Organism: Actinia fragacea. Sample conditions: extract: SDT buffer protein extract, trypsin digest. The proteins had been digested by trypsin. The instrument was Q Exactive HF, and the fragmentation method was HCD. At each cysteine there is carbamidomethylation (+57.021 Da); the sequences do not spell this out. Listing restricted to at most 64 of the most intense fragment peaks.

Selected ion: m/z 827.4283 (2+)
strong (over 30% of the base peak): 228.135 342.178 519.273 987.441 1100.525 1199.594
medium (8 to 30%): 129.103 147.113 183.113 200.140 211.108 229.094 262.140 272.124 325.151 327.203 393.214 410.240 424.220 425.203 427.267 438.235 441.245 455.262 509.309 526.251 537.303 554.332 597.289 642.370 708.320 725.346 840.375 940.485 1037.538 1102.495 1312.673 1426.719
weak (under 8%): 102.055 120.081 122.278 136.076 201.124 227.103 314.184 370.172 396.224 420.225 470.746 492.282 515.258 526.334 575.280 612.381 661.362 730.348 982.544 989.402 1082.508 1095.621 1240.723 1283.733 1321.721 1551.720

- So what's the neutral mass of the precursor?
  Using (m/z − 1.00728) × 2, the mass is 1652.842 Da.

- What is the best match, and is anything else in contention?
  LNNLVLFDQATYDK, 99%

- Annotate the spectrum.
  {"120.081": "immonium F", "129.103": "y1-H2O", "136.076": "immonium Y", "147.113": "y1", "200.140": "a2", "211.108": "b2-NH3", "228.135": "b2", "229.094": "internal-NN", "262.140": "y2", "314.184": "a3", "325.151": "b3-NH3", "327.203": "internal-NLV", "342.178": "b3", "425.203": "y3", "427.267": "a4", "438.235": "b4-NH3", "441.245": "internal-NNLV", "455.262": "b4", "526.251": "y4", "526.334": "a5", "537.303": "b5-NH3", "554.332": "b5", "597.289": "y5", "708.320": "y6-NH3", "725.346": "y6", "840.375": "y7", "987.441": "y8", "1082.508": "y9-H2O", "1100.525": "y9", "1199.594": "y10", "1312.673": "y11", "1426.719": "y12"}

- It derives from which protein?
  40S ribosomal protein S25 (LOC116303144, A0A6P8INN0, Actinia tenebrosa), residues 42 to 55.

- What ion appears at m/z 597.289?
  The peak at m/z 597.289 is the ion y5, which here means the last 5 residues (ATYDK), charge 1+.